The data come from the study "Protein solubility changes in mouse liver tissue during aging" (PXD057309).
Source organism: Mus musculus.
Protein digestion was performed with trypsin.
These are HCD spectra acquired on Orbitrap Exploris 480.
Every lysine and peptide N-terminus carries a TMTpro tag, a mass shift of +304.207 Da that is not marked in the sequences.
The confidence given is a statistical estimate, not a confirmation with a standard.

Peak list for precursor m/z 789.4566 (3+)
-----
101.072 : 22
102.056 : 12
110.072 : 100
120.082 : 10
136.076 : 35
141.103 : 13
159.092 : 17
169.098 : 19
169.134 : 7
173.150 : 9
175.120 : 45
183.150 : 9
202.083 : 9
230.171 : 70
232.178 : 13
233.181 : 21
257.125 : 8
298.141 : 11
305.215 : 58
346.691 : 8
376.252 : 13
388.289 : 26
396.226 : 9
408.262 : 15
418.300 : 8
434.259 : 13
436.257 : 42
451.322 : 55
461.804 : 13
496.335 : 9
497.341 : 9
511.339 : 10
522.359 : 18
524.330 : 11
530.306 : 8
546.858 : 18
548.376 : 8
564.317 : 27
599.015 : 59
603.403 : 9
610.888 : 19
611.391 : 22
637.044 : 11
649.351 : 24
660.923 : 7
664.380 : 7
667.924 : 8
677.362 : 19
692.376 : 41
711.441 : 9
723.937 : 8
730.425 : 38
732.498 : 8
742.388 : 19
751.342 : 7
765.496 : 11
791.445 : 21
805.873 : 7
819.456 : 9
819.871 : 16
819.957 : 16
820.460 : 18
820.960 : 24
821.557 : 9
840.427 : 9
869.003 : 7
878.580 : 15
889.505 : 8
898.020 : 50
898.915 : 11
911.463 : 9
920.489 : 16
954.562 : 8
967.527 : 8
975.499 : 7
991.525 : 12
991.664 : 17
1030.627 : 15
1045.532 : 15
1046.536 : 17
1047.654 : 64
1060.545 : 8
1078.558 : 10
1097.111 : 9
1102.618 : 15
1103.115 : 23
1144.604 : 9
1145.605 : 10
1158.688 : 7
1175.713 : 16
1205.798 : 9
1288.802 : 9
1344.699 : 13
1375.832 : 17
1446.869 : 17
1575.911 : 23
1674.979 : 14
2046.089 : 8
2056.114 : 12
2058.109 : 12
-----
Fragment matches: 1047.654 = y6+ | 305.215 = whole tag | 451.322 = y1+ | 436.257 = b1+ | 692.376 = b3+ | 564.317 = b2+ | 1575.911 = y11+ | 101.072 = immonium Q | 791.445 = b4+ | 1375.832 = y9+ | 1446.869 = y10+ | 920.489 = b5+ | 1175.713 = y7+ | 1030.627 = y6-NH3+ | 408.262 = a1+ | 1674.979 = y12+ | 991.525 = b6+ | 102.056 = immonium E | 524.330 = y6++ | 1078.558 = b7+ | 821.557 = y4+ | 1288.802 = y8+ | 1060.545 = b7-H2O+ | 723.937 = y10++ | 664.380 = a3+ | 1158.688 = y7-NH3+
Ranking: {"MQQVEASLQPETLRK": "confident, 99%"}
PTMs: only the fixed ones
Chemical formula: C90[13C]14H178N24[15N]4O31S
Error: +8.2 ppm
Intensity explained: 31%
Backbone bonds with an ion: 11 of 14
Measured neutral mass: 2365.348 Da
Order not fixed by the main ion series: P10-E11, T12-R14